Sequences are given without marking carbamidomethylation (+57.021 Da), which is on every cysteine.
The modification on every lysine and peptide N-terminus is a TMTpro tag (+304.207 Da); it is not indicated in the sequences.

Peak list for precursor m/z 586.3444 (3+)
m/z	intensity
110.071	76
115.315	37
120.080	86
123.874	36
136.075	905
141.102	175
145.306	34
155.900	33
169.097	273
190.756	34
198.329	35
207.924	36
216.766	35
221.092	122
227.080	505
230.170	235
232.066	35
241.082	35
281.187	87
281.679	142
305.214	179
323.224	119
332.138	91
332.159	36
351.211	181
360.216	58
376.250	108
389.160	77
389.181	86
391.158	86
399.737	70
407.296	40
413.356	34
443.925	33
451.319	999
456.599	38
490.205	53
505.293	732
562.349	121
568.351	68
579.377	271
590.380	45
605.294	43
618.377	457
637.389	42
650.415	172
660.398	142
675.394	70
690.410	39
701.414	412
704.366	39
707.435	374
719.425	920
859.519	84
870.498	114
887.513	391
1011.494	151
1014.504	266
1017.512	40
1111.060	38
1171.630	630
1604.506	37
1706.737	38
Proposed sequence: AEITPAYGAQK 0.90
PTMs: only the fixed ones
Monoisotopic mass: 1756.0016 Da
Error: +5.5 ppm
Intensity explained: 65%
Protein: Growth hormone-inducible transmembrane protein (Ghitm, Q5XIA8)
Residues: 303-313
Organism: Rattus norvegicus
Observed mass: 1756.011 Da
Residues whose order the peaks leave open: P5-A6
Explained peaks:
mz,ion
136.075,immonium Y
141.102,internal PA-CO
169.097,internal PA
221.092,internal YG
281.679,y2-NH3 2+
305.214,whole tag
332.159,internal PAY
376.250,b1
389.181,internal PAYG
451.319,y1
505.293,b2
562.349,y2-NH3
579.377,y2
590.380,a3
618.377,b3
650.415,y3
690.410,y4-NH3
701.414,b4-H2O
707.435,y4
719.425,b4
859.519,a6
870.498,y5
887.513,b6

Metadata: Sample: Rattus norvegicus. Antibody-directed photo-proximity biotinylation in live neurons, streptavidin enrichment, digestion, TMT labelling and fractionation; nanoLC C18 120 min gradient on Orbitrap Exploris 480 with FAIMS (-50/-57/-64 V), positive DDA, HCD. The sample: material: primary neurons. Protease: trypsin. Spectrometer: Orbitrap Exploris 480. Processing: isotope clusters collapsed and converted to charge 1; other peaks left as measured.